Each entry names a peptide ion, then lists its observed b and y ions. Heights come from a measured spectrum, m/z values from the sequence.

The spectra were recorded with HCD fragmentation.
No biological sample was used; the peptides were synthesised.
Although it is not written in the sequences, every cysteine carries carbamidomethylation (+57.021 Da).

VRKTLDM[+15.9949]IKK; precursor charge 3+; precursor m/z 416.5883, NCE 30
147.113 (I=100) [y1],
243.163 (I=24) [b4^2],
268.167 (I=13) [y4^2],
275.208 (I=34) [y2],
357.219 (I=54) [b6^2],
384.272 (I=38) [b3],
388.292 (I=24) [y3],
430.737 (I=40) [b7^2],
485.319 (I=20) [b4],
487.279 (I=30) [b8^2],
535.327 (I=33) [y4],
551.326 (I=33) [b9^2],
598.404 (I=24) [b5],
650.354 (I=44) [y5],
713.430 (I=46) [b6],
860.466 (I=23) [b7],
973.550 (I=22) [b8]

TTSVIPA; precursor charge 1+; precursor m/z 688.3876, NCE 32
187.108 (I=100) [y2],
203.103 (I=29) [b2],
290.135 (I=29) [b3],
300.192 (I=27) [y3],
389.203 (I=69) [b4],
502.287 (I=17) [b5]

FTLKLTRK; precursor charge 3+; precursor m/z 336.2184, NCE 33
147.113 (I=6) [y1],
249.123 (I=2) [b2],
259.176 (I=3) [y4^2],
303.214 (I=3) [y2],
323.224 (I=14) [y5^2],
379.766 (I=5) [y6^2],
404.262 (I=24) [y3],
430.290 (I=6) [y7^2],
517.346 (I=100) [y4],
645.441 (I=55) [y5],
758.525 (I=3) [y6]

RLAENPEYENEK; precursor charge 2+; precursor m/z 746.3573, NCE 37
147.113 (I=32) [y1],
270.192 (I=3) [b2],
276.155 (I=21) [y2],
341.188 (I=5) [b6^2],
341.230 (I=5) [b3],
390.198 (I=26) [y3],
405.709 (I=8) [b7^2],
470.272 (I=26) [b4],
487.241 (I=3) [b8^2],
519.241 (I=11) [y4],
551.762 (I=2) [b9^2],
584.315 (I=81) [b5],
673.305 (I=3) [b11^2],
681.368 (I=4) [b6],
682.304 (I=14) [y5],
810.410 (I=100) [b7],
908.400 (I=9) [y7],
973.474 (I=31) [b8],
1022.443 (I=2) [y8],
1102.516 (I=41) [b9],
1216.559 (I=21) [b10],
1222.522 (I=1) [y10],
1345.602 (I=11) [b11]